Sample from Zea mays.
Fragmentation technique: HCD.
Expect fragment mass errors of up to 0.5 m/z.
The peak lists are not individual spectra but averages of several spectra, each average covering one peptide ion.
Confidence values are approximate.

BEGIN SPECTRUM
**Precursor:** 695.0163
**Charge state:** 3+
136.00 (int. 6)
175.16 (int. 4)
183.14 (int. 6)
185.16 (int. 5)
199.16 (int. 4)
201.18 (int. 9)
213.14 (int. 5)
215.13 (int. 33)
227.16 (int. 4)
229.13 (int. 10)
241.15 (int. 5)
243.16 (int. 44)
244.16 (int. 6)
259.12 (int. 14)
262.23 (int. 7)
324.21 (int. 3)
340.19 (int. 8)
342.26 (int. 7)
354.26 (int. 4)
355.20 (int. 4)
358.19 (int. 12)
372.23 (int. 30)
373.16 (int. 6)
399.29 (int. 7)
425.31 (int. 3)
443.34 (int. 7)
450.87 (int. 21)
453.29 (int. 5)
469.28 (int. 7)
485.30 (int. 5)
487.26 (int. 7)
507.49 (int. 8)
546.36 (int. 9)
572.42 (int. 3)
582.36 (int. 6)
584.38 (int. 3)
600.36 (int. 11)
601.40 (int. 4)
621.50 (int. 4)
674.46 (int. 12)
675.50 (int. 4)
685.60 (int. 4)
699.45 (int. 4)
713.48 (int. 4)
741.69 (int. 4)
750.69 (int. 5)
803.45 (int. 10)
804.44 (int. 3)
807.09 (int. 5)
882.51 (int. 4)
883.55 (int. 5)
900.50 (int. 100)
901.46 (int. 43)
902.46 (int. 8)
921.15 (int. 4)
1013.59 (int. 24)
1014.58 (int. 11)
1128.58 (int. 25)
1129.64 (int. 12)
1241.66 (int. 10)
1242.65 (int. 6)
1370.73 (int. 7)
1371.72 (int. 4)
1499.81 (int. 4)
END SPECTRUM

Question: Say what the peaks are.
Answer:
175.16,y1
262.23,y2
399.29,y3
546.36,y4
674.46,y5
803.45,y6
900.50,y7
450.87,y7++
1013.59,y8
507.49,y8++
1128.58,y9
1241.66,y10
621.50,y10++
1370.73,y11
1499.81,y12
750.69,y12++
807.09,y13++
921.15,y15++
243.16,b2
372.23,b3
584.38,b5
713.48,b6
882.51,y7-H2O
883.55,y7-NH3
354.26,b3-H2O
453.29,b4-H2O
469.28,b8-H2O++
215.13,a2
443.34,a4
373.16,b3 iso1
675.50,y5 iso1
804.44,y6 iso1
901.46,y7 iso1
1014.58,y8 iso1
1129.64,y9 iso1
1242.65,y10 iso1
1371.72,y11 iso1

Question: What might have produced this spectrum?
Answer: IEEVLEELDLPEQFHSR
Reliability: firm

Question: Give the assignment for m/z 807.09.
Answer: The peak at m/z 807.09 is assigned to y13++, which represents the last 13 residues (LEELDLPEQFHSR), charge 2+.

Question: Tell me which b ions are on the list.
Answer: b2, b3, b5 and b6.

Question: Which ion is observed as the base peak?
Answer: m/z: 900.50 | Ion: y7 | Description: the last 7 residues (PEQFHSR), charge 1+